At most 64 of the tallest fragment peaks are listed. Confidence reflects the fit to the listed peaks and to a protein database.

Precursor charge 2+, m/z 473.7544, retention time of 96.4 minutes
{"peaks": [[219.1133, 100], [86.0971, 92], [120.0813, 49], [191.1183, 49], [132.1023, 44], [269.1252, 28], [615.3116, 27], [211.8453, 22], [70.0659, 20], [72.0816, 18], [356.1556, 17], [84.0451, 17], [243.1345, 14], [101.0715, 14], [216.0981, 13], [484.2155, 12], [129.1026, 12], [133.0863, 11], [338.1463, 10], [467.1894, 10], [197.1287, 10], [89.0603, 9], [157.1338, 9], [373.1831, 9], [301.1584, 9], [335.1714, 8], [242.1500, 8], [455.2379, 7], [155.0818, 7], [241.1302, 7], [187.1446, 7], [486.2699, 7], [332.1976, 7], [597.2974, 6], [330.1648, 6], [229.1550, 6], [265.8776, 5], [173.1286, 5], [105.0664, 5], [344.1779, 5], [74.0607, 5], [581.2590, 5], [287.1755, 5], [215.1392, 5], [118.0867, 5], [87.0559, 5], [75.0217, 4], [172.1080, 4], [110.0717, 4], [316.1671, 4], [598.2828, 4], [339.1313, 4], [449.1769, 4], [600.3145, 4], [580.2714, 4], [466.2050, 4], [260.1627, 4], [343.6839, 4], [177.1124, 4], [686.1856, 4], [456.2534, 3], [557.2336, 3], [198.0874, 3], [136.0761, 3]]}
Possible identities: {"FALPGNSQL": "99%"}
Calculated monoisotopic mass: 945.4920 Da | Error: +2.4 ppm | Backbone bonds with an ion: 6 of 8 | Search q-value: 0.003 | Protein match: NADH-cytochrome b5 reductase-like (CYB5RL, Q6IPT4) | Taxon: Homo sapiens | Observed mass: 945.494 Da | Order not shown by the fragments: F1-A2, P4-G5
Peaks accounted for: 132.10: y1, 260.16: y2, 615.31: y6, 219.11: b2, 332.20: b3, 486.27: b5, 600.31: b6, 242.15: y2-H2O, 243.13: y2-NH3, 330.16: y3-NH3, 597.30: y6-H2O, 598.28: y6-NH3, 191.12: a2, 155.08: internal-PG, 198.09: internal-SQ-H2O, 216.10: internal-SQ, 269.13: internal-PGN, 356.16: internal-PGNS, 484.22: internal-PGNSQ, 70.07: immonium P, 84.05: immonium Q-NH3, 86.10: immonium L/I, 87.06: immonium N, 101.07: immonium Q, 120.08: immonium F

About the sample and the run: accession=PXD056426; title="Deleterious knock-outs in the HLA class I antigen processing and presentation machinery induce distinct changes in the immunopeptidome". The sample under study is from Homo sapiens. Recorded for this sample: strain: HAP1; material: cultured cells; extract: HLA class I immunopeptides (W6/32 immunoprecipitation). No protease was used to prepare these peptides. Note that the data were acquired on Q Exactive HF with HCD fragmentation.